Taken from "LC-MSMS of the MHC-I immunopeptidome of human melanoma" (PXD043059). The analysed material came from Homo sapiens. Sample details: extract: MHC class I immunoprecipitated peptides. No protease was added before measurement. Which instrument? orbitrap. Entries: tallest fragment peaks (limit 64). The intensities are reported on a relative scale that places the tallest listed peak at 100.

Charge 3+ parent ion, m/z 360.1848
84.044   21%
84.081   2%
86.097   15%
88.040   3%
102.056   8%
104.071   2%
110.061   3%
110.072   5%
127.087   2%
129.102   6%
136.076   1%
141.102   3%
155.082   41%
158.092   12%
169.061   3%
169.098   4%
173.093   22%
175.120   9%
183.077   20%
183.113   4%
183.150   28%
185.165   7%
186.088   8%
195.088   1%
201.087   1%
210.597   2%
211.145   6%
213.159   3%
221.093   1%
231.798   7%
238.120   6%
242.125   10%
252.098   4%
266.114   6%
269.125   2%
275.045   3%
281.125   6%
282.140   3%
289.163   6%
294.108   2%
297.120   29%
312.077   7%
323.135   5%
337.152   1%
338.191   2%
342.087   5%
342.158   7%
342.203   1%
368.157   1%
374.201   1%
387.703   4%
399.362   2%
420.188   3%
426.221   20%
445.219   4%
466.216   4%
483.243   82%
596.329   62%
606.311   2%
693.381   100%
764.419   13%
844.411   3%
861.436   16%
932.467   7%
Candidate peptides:
- EANAPIGHNR (confidence 0.99)
Monoisotopic mass: 1077.5316 Da
Backbone bonds with an ion: 8 of 9
Protein match: Tyrosinase (TYR, P14679)
Position in protein: 413-422
Taxon: Homo sapiens
Precursor neutral mass: 1077.533 Da
Stretches of unproven order: E1-A2
Matched peaks: immonium E-H2O at 84.044, immonium L/I at 86.097, a1 at 102.056, immonium H at 110.072, int. AP-CO at 141.102, y1-NH3 at 158.092, int. AP at 169.098, a2 at 173.093, y1 at 175.120, b2-H2O at 183.077, int. PI-CO at 183.150, int. AN at 186.088, int. GH at 195.088, b2 at 201.087, int. PI at 211.145, y4(2+) at 242.125, y2 at 289.163, b3-H2O at 297.120, b4-H2O at 368.157, y7-NH3(2+) at 374.201, y3 at 426.221, y4-NH3 at 466.216, y4 at 483.243, y5 at 596.329, y6 at 693.381, y7 at 764.419, y8-NH3 at 861.436, y9-NH3 at 932.467